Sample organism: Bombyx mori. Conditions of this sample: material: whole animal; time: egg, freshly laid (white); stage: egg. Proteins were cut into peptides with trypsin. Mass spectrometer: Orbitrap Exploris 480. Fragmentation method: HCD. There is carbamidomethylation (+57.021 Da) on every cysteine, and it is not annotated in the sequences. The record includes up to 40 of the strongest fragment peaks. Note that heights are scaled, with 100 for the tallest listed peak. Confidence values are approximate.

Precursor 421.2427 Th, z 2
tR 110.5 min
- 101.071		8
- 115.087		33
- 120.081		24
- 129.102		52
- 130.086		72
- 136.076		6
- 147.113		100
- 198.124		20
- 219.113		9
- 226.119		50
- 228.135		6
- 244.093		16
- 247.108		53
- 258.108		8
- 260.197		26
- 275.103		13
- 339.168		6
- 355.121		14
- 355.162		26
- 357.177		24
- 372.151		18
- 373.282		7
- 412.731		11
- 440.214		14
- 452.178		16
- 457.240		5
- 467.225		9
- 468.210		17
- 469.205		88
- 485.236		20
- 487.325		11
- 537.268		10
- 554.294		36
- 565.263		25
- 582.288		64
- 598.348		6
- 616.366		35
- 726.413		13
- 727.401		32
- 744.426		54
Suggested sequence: PQENLIK [99%]
Modified residues: none; Mass error: +0.4 ppm; Bonds covered: 6 of 6; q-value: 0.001; Order not shown by the fragments: none
What each peak is:
m/z 101.071: imm. Q
m/z 129.102: y_1-H2O
m/z 130.086: y_1-NH3
m/z 147.113: y_1
m/z 198.124: a_2
m/z 226.119: b_2
m/z 228.135: internal NL
m/z 244.093: internal EN
m/z 258.108: internal QE
m/z 260.197: y_2
m/z 339.168: internal ENL-H2O
m/z 355.162: b_3
m/z 357.177: internal ENL
m/z 372.151: internal QEN
m/z 373.282: y_3
m/z 412.731: parent-NH3(2+)
m/z 452.178: b_4-NH3
m/z 469.205: b_4
m/z 485.236: internal QENL
m/z 487.325: y_4
m/z 554.294: a_5
m/z 565.263: b_5-NH3
m/z 582.288: b_5
m/z 616.366: y_5
m/z 726.413: y_6-H2O
m/z 727.401: y_6-NH3
m/z 744.426: y_6